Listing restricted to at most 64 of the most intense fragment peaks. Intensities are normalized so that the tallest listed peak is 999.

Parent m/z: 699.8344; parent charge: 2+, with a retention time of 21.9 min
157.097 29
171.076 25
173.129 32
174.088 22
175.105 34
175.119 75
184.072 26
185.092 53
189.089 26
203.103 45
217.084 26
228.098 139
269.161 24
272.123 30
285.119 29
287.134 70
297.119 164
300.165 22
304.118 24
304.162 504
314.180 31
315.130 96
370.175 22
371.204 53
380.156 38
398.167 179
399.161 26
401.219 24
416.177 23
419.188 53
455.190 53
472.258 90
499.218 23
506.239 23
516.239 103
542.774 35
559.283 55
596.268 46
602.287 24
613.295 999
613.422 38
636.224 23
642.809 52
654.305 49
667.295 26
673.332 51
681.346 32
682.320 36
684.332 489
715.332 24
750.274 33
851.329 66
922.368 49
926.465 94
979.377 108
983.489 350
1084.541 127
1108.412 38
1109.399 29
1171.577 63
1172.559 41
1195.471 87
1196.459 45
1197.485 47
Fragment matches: ST-H2O internal (171.076), y1+ (175.119), ST internal (189.089), b2+ (228.098), a3+ (287.134), b3-H2O+ (297.119), GK[+114.0429] internal (300.165), y2+ (304.162), K[+114.0429]A internal (314.180), b3+ (315.130), GK[+114.0429]A internal (371.204), b4-H2O+ (398.167), b4+ (416.177), y3+ (419.188), b5-H2O+ (455.190), y4-NH3+ (499.218), y4+ (516.239), y9++ (542.774), y5-NH3+ (596.268), y5+ (613.295), y6+ (684.332), b6+ (715.332), y7+ (926.465), y8+ (983.489), y9+ (1084.541), y10+ (1171.577)
Top candidate: [+42.0106]-ANSTGK[+114.0429]APPDER (confident, 99%)
PTMs: acetylation on the N-terminus and a diglycine remnant of ubiquitin on K6
Theoretical neutral mass: 1397.6535 Da
Mass error: +0.5 ppm
Explained intensity: 72%
Bonds covered: 10 of 11

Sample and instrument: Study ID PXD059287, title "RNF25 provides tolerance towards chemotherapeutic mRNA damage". The sample analysed here came from Homo sapiens. The sample: strain: HAP1; material: cells; dose: 5 µM; time: 4 hours; extract: diGly (ubiquitin remnant) peptide enrichment. The proteins were cleaved with trypsin. Setup: Q Exactive Plus, HCD.